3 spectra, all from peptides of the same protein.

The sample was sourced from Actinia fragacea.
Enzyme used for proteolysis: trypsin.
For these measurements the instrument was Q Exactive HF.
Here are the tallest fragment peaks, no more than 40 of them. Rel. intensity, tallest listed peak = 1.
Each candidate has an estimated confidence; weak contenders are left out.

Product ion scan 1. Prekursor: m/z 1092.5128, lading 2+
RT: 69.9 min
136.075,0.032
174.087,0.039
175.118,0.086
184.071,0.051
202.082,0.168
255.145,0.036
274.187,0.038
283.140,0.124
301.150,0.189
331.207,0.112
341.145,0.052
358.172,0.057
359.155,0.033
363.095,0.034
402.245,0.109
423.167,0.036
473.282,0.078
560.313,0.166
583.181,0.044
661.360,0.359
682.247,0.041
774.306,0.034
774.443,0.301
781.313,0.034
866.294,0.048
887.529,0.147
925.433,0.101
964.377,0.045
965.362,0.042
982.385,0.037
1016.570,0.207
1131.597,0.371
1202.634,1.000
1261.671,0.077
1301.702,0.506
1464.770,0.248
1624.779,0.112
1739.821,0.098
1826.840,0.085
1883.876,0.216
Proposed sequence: NSVGSDC[+57.0215]YVADEIITSAAGVR
Match confidence: 99%
Labelled peaks:
136.075,0.032 "Imm-Y"
174.087,0.039 "a2"
175.118,0.086 "y1"
184.071,0.051 "b2-H2O"
202.082,0.168 "b2"
255.145,0.036 "n/a"
274.187,0.038 "y2"
283.140,0.124 "b3-H2O"
301.150,0.189 "b3"
331.207,0.112 "y3"
341.145,0.052 "b4-NH3"
358.172,0.057 "b4"
359.155,0.033 "internal VGSD"
363.095,0.034 "internal SDC[+57.0215]"
402.245,0.109 "y4"
423.167,0.036 "internal C[+57.0215]YV"
473.282,0.078 "y5"
560.313,0.166 "y6"
583.181,0.044 "n/a"
661.360,0.359 "y7"
682.247,0.041 "n/a"
774.306,0.034 "n/a"
774.443,0.301 "y8"
781.313,0.034 "n/a"
866.294,0.048 "b8-NH3"
887.529,0.147 "y9"
925.433,0.101 "n/a"
964.377,0.045 "b9-H2O"
965.362,0.042 "b9-NH3"
982.385,0.037 "b9"
1016.570,0.207 "y10"
1131.597,0.371 "y11"
1202.634,1.000 "y12"
1261.671,0.077 "n/a"
1301.702,0.506 "y13"
1464.770,0.248 "y14"
1624.779,0.112 "n/a"
1739.821,0.098 "y16"
1826.840,0.085 "y17"
1883.876,0.216 "y18"

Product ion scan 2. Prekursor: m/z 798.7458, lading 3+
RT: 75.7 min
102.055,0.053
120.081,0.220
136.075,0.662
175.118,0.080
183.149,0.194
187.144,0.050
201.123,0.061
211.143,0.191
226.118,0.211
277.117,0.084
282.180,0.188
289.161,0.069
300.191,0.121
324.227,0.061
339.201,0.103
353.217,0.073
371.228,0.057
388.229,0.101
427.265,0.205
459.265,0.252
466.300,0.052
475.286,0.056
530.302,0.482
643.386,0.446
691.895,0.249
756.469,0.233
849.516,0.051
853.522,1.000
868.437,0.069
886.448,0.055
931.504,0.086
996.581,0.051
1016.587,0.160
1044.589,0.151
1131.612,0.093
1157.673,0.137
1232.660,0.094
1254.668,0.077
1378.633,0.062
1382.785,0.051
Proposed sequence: ISVLADESAFETDYPLLAAVNR
Match confidence: 98%
Labelled peaks:
102.055,0.053 "Imm-E"
120.081,0.220 "Imm-F"
136.075,0.662 "Imm-Y"
175.118,0.080 "y1"
183.149,0.194 "internal PL-CO"
187.144,0.050 "n/a"
201.123,0.061 "b2"
211.143,0.191 "internal PL"
226.118,0.211 "n/a"
277.117,0.084 "internal FE"
282.180,0.188 "b3-H2O"
289.161,0.069 "y2"
300.191,0.121 "b3"
324.227,0.061 "internal PLL"
339.201,0.103 "n/a"
353.217,0.073 "n/a"
371.228,0.057 "internal SVLA"
388.229,0.101 "y3"
427.265,0.205 "y8++"
459.265,0.252 "y4"
466.300,0.052 "b5-H2O"
475.286,0.056 "n/a"
530.302,0.482 "y5"
643.386,0.446 "y6"
691.895,0.249 "n/a"
756.469,0.233 "y7"
849.516,0.051 "n/a"
853.522,1.000 "y8"
868.437,0.069 "b9-H2O"
886.448,0.055 "b9"
931.504,0.086 "n/a"
996.581,0.051 "n/a"
1016.587,0.160 "y9"
1044.589,0.151 "n/a"
1131.612,0.093 "y10"
1157.673,0.137 "n/a"
1232.660,0.094 "y11"
1254.668,0.077 "n/a"
1378.633,0.062 "b13"
1382.785,0.051 "n/a"

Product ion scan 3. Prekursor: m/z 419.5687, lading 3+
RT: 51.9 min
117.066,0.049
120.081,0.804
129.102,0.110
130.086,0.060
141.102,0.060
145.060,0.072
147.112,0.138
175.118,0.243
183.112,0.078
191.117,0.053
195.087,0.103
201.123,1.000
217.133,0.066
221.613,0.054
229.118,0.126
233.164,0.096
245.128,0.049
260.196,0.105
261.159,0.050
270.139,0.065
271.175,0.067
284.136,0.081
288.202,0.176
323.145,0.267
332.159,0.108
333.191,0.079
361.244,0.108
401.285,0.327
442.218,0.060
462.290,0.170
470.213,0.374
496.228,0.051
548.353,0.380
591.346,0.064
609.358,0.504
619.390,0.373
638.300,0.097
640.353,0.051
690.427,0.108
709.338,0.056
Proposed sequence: GHQFPAAFLIR
Match confidence: 99%
Labelled peaks:
117.066,0.049 "n/a"
120.081,0.804 "Imm-F"
129.102,0.110 "n/a"
130.086,0.060 "n/a"
141.102,0.060 "n/a"
145.060,0.072 "n/a"
147.112,0.138 "n/a"
175.118,0.243 "y1"
183.112,0.078 "n/a"
191.117,0.053 "n/a"
195.087,0.103 "b2"
201.123,1.000 "n/a"
217.133,0.066 "internal FP-CO"
221.613,0.054 "n/a"
229.118,0.126 "n/a"
233.164,0.096 "internal FL-CO"
245.128,0.049 "internal FP"
260.196,0.105 "n/a"
261.159,0.050 "internal FL"
270.139,0.065 "n/a"
271.175,0.067 "y2-NH3"
284.136,0.081 "b5++"
288.202,0.176 "y2"
323.145,0.267 "b3"
332.159,0.108 "n/a"
333.191,0.079 "n/a"
361.244,0.108 "n/a"
401.285,0.327 "y3"
442.218,0.060 "a4"
462.290,0.170 "n/a"
470.213,0.374 "b4"
496.228,0.051 "n/a"
548.353,0.380 "y4"
591.346,0.064 "n/a"
609.358,0.504 "n/a"
619.390,0.373 "y5"
638.300,0.097 "b6"
640.353,0.051 "n/a"
690.427,0.108 "y6"
709.338,0.056 "b7"

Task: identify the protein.
Aminopeptidase W07G4.4 (LOC116302420, A0A6P8IMG4, Actinia tenebrosa).

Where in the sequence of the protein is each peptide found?
ISVLADESAFETDYPLLAAVNR (209-230), NSVGSDCYVADEIITSAAGVR (318-338), GHQFPAAFLIR (454-464).

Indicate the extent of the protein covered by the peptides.
54/514 residues (11%).